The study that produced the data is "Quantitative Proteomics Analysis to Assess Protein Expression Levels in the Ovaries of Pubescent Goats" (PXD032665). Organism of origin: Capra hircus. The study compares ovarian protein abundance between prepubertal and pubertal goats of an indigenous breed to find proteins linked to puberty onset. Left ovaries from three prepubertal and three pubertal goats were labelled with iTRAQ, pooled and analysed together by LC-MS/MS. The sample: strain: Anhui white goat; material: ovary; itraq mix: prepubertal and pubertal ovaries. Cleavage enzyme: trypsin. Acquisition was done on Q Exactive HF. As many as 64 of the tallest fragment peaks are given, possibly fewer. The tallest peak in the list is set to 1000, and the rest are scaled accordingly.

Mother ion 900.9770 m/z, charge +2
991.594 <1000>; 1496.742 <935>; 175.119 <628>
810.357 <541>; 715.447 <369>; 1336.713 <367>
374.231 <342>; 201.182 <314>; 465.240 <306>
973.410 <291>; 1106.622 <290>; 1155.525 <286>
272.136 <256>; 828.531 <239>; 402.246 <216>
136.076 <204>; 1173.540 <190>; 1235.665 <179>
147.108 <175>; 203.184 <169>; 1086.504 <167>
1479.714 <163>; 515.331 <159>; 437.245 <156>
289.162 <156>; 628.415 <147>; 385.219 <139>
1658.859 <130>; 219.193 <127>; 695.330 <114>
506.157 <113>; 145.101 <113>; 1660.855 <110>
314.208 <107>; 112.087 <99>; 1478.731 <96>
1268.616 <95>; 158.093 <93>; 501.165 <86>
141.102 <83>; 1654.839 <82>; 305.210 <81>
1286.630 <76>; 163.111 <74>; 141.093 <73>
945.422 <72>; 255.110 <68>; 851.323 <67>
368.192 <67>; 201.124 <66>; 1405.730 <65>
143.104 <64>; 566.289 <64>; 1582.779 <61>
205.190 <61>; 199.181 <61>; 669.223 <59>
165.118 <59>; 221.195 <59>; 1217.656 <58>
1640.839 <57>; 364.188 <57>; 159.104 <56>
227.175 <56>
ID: [iTRAQ8plex]-C[Carbamidomethyl]TEDYLSLILNR (confidence 99%)
PTMs: an iTRAQ 8-plex tag on the N-terminus and carbamidomethylation on C1
Elemental formula: C71[13C]7H129N20[15N]O25S
Error: +0.0 ppm
Matched intensity: 61%
Cleavages seen: 11 of 11
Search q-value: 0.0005
Cleavage: one end was not made by the enzyme
Residues whose order the peaks leave open: none
Identified fragments:
112.087: immonium R-NH3
136.076: immonium Y
158.093: y1-NH3+
175.119: y1+
199.181: int. LI-CO
201.124: int. LS
227.175: int. LI
272.136: y2-NH3+
289.162: y2+
314.208: int. LSL
364.188: int. YLS
385.219: y3-NH3+
402.246: y3+
437.245: a1+
465.240: b1+
515.331: y4+
566.289: b2+
628.415: y5+
695.330: b3+
715.447: y6+
810.357: b4+
828.531: y7+
991.594: y8+
1086.504: b6+
1106.622: y9+
1155.525: b7-H2O+
1173.540: b7+
1217.656: y10-H2O+
1235.665: y10+
1268.616: b8-H2O+
1286.630: b8+
1336.713: y11+